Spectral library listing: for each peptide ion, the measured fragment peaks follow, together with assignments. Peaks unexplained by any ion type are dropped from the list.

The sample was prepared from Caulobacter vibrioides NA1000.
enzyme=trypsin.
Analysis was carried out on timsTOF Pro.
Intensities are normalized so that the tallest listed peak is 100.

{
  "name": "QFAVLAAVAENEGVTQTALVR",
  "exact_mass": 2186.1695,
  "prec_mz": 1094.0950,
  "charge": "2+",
  "mz": [274.19,276.13,347.17,387.27,428.23,430.23,446.24,458.30,542.29,559.32,559.35,585.31,613.33,630.36,673.40,684.37,687.42,701.40,783.43,788.45,800.46,871.50,944.56,1187.64,1243.61,1387.72,1486.78,2187.18],
  "rel": [4,8,6,7,6,5,22,6,13,28,5,4,4,25,4,13,24,42,4,14,30,7,9,12,5,11,12,100],
  "assignment": ["y2","b2","b3","y3","b4-H2O","internal VTQT","b4","y4","b5-NH3","b5","y5","y11-H2O++","b6-NH3","b6","a7","b7-NH3","y6","b7","b8-NH3","y7","b8","b9","y9","y11","b12","y13","y14","prec"]
}
Probability: 0.99

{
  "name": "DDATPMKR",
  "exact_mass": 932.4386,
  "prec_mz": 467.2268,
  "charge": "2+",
  "mz": [231.06,286.18,303.21,400.71,403.14,434.25,514.28,531.31,632.35,703.39],
  "rel": [23,5,8,5,8,8,13,100,28,7],
  "assignment": ["b2","y2-NH3","y2","y7-H2O++","b4","y3","y4-NH3","y4","y5","y6"]
}
Probability: 0.99

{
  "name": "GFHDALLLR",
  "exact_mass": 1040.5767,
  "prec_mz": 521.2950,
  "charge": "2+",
  "mz": [253.09,271.17,285.14,288.20,298.21,300.16,324.13,324.14,342.15,384.26,401.29,411.30,413.24,437.21,457.18,497.34,514.37,528.22,585.41,613.31,641.30,682.42,700.44,754.39,819.48,837.49,984.57,1041.58],
  "rel": [9,3,3,2,1,6,2,8,14,6,9,2,4,3,10,1,15,8,61,3,7,5,100,4,3,96,7,35],
  "assignment": ["internal HD","y2-NH3","internal FH","y2","internal ALL","internal DAL","internal HDA","b3-H2O","b3","y3-NH3","y3","internal ALLL","internal DALL","internal HDAL","b4","y4-NH3","y4","b5","y5","a6","b6","y6-H2O","y6","b7","y7-H2O","y7","y8","prec"]
}
Probability: 0.99

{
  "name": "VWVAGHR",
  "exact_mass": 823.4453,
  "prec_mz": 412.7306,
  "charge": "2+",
  "mz": [258.16,286.15,295.15,369.21,423.20,440.24,522.28,539.30,725.38],
  "rel": [14,5,4,6,4,27,19,100,10],
  "assignment": ["a2","b2","y2-NH3","y3","y4-NH3","y4","y5-NH3","y5","y6"]
}
Probability: 0.99